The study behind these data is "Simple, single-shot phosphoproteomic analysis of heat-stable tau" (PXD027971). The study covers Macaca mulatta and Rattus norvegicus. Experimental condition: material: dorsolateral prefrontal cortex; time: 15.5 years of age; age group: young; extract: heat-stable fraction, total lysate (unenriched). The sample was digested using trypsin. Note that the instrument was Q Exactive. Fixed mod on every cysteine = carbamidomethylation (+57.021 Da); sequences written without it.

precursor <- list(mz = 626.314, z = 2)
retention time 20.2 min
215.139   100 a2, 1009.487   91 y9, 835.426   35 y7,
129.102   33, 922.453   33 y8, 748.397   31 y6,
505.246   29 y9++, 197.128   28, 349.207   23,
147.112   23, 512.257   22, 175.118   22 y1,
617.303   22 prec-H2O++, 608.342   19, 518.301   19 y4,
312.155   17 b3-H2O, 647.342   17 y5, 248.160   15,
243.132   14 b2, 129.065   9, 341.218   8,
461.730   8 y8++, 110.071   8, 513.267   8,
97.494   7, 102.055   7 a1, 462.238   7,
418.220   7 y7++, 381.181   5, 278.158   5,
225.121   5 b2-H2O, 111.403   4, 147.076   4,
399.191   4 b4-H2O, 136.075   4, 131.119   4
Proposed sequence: EISSSTESQKR (prob. 99%)
Elemental formula: C49H86N16O22; Monoisotopic mass: 1250.6103 Da; Matched intensity: 66%; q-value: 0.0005; Observed mass: 1250.613 Da; Residues the ladder does not order: E1-I2, S8-K10